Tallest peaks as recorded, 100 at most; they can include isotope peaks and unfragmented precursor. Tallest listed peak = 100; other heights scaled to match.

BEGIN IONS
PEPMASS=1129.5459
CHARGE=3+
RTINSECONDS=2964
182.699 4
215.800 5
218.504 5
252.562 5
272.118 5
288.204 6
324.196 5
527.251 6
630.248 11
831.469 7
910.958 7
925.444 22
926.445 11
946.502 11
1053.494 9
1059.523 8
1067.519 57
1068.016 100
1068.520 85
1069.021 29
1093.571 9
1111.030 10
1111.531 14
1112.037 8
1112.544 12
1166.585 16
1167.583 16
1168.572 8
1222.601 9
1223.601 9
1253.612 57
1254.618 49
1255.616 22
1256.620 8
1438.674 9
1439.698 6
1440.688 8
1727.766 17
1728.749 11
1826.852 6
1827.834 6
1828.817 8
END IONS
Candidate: ADDRGDPVVQLSPPLVC[+57.0215]ESEQ[+0.9840]FDEMVAILR - high
Modified residues: carbamidomethylation on C17 and deamidation on Q21
Elemental formula: C145H232N38O51S2
Monoisotopic mass: 3385.6170 Da
Matched intensity: 87%
Backbone bonds with an ion: 13 of 29
Source protein: L-lysine--8-amino-7-oxononanoate transaminase (bioK1, A0A0D8FYE0)
Position in protein: 414-443
Neutral mass: 3385.616 Da
Residues whose order the peaks leave open: A1-D6, P7-V9, P13-L15, C17-E18, S19-E20, E24-I28, L29-R30
Fragment matches: 288.204 is y2 | 527.251 is b10^2+ | 630.248 is b6 | 831.469 is y7 | 925.444 is b9 | 926.445 is b9 isotope | 946.502 is y8 | 1053.494 is b10 | 1067.519 is y18^2+ | 1068.016 is y18^2+ isotope | 1068.520 is y18^2+ 2nd isotope | 1069.021 is y18^2+ 3rd isotope | 1093.571 is y9 | 1111.030 is y19^2+ | 1111.531 is y19^2+ isotope | 1112.037 is y19^2+ 2nd isotope | 1112.544 is y19^2+ 3rd isotope | 1166.585 is b11 | 1167.583 is y20^2+ | 1222.601 is y10 | 1223.601 is y10 isotope | 1253.612 is b12 | 1254.618 is b12 isotope | 1255.616 is b12 2nd isotope | 1256.620 is b12 3rd isotope | 1438.674 is y12 | 1727.766 is y14 | 1826.852 is y15

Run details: The sample was prepared from Ferrimicrobium acidiphilum DSM 19497. The sample: strain: DSM 19497; material: cells. The protease used was trypsin. Spectra from Orbitrap Fusion, fragmentation method HCD.